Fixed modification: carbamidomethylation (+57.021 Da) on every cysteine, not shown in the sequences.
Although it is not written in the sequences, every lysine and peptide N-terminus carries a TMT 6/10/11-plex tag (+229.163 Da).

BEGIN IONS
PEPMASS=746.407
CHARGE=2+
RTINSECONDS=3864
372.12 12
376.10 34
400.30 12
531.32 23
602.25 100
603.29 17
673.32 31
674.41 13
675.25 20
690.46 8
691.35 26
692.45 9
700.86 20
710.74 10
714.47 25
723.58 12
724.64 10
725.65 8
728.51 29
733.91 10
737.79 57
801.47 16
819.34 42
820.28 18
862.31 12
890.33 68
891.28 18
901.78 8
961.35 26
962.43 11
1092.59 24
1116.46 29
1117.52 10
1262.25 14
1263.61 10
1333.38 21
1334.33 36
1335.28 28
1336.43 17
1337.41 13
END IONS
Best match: GLMCQAPEK, probability 99%
PTMs: only the fixed ones; Calculated mass: 1490.7991 Da; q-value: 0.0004; Measured neutral mass: 1490.799 Da
Labelled peaks: 376.10 (y1), 602.25 (y3), 673.32 (y4), 801.47 (y5), 961.35 (y6), 1092.59 (y7), 400.30 (b2), 531.32 (b3), 691.35 (b4), 819.34 (b5), 890.33 (b6), 1116.46 (b8), 372.12 (a2), 737.79 (precursor-H2O++), 603.29 (y3 13C), 674.41 (y4 13C), 692.45 (b4 13C), 820.28 (b5 13C), 891.28 (b6 13C), 962.43 (y6 13C), 1117.52 (b8 13C)

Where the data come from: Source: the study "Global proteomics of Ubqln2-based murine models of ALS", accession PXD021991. Species listed for the study: Homo sapiens and Mus musculus. The sample: material: hippocampus; tmt channels: Ubqln2 knockout and wild type littermates mixed; method: TMT10-plex SPS-MS3, Orbitrap Fusion; fraction: 10. Digestion enzyme: trypsin. MS/MS fragmentation: CID. Low-resolution MS/MS; allow 0.5 m/z on fragment masses.